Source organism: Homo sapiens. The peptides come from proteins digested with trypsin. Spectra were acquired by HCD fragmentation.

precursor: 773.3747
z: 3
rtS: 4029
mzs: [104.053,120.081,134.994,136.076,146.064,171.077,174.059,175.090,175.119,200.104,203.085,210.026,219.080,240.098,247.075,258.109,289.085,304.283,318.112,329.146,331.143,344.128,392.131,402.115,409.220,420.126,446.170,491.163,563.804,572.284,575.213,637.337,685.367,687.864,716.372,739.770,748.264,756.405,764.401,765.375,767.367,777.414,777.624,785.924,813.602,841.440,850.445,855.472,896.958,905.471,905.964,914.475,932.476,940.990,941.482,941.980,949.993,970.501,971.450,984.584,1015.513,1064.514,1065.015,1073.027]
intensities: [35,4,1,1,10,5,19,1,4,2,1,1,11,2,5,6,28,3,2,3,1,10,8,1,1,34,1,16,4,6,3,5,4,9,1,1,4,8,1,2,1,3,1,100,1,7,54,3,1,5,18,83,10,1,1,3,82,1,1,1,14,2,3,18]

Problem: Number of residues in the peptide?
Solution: Residues: 19.

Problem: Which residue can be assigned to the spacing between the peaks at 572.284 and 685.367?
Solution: A residue mass of 113.084, that of leucine or isoleucine (L/I), matches the observed gap of 113.083.

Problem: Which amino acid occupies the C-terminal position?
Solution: R, that is, arginine.

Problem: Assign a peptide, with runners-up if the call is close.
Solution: (ac)-MDMAQEPVTFRDVAIYFSR, probability 99%

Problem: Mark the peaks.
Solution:
y_1	175.119
y_3	409.220
y_4	572.284
y_5	685.367
y_6	756.405
y_7	855.472
y_8	970.501
y_9^2+	563.804
y_10^2+	637.337
y_11^2+	687.864
y_13^2+	785.924
y_14^2+	850.445
y_15^2+	914.475
y_16^2+	949.993
y_17^2+	1015.513
y_18^2+	1073.027
b_1	174.059
b_2	289.085
b_3	420.126
b_4	491.163
b_6	748.264
y_13-NH3^2+	777.414
y_14-H2O^2+	841.440
y_15-H2O^2+	905.471
y_15-NH3^2+	905.964
y_16-H2O^2+	940.990
y_16-NH3^2+	941.482
y_18-NH3^2+	1064.514
b_3-H2O	402.115
a_1	146.064
a_3	392.131
p-H2O^3+	767.367
internal-MA-CO	175.090
internal-AQ	200.104
internal-MA	203.085
internal-DM-CO	219.080
internal-QE-H2O	240.098
internal-DM	247.075
internal-QE	258.109
internal-DMA	318.112
internal-AQE	329.146
internal-MAQ	331.143
internal-DMAQ	446.170
internal-PVTFRD	716.372
immonium M	104.053
immonium F	120.081
immonium Y	136.076
y_16-NH3^2+ 13C	941.980
y_18-NH3^2+ 13C	1065.015